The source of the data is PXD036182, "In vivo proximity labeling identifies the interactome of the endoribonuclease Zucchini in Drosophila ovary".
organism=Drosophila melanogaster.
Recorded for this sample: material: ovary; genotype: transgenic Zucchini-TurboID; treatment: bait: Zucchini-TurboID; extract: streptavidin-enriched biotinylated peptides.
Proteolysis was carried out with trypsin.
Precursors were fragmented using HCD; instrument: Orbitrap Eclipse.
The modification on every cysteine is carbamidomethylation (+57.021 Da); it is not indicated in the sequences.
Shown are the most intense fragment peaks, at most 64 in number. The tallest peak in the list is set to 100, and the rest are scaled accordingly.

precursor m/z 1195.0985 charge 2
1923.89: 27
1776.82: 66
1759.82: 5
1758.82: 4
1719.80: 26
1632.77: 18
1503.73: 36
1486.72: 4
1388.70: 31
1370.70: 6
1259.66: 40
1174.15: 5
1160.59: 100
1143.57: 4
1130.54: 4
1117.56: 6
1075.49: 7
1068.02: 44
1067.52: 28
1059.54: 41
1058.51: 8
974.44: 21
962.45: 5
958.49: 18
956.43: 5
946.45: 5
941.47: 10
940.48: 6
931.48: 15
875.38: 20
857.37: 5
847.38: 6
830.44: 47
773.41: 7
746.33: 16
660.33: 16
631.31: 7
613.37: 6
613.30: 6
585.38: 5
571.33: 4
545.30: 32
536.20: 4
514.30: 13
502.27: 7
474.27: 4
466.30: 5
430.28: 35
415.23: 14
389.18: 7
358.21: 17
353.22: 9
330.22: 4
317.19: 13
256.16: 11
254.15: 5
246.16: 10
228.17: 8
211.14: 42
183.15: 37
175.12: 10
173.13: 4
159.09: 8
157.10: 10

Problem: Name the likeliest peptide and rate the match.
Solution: GVVPLFGSEDEVTTQGLDDLAAR
Chance of being right: 99%

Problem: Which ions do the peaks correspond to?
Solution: b2 (157.10), y1 (175.12), internal-PL-CO (183.15), internal-PL (211.14), a3 (228.17), y2 (246.16), b3 (256.16), y3 (317.19), b4 (353.22), internal-PLF (358.21), internal-PLFG (415.23), y4 (430.28), b5 (466.30), internal-PLFGS (502.27), y5 (545.30), a6 (585.38), b6 (613.37), internal-PLFGSE (631.31), y6 (660.33), y7 (773.41), y8 (830.44), y9-H2O (940.48), y9-NH3 (941.47), y9 (958.49), y18(2+) (962.45), y20-H2O(2+) (1058.51), y10 (1059.54), y20(2+) (1067.52), y20(2+) 13C (1068.02), b11 (1130.54), y11-NH3 (1143.57), y11 (1160.59), y12 (1259.66), y13-H2O (1370.70), y13 (1388.70), y14 (1503.73), y15 (1632.77), y16 (1719.80), y17-H2O (1758.82), y17-H2O 13C (1759.82), y17 (1776.82), y18 (1923.89)

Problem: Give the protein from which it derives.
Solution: Fructose-bisphosphate aldolase (Ald1, P07764), residues 112 to 134 (shared; other genes: 3).

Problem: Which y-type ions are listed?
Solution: y1, y2, y3, y4, y5, y6, y7, y8, y9, y10, y11, y12, y13, y14, y15, y16, y17, y18 and y20.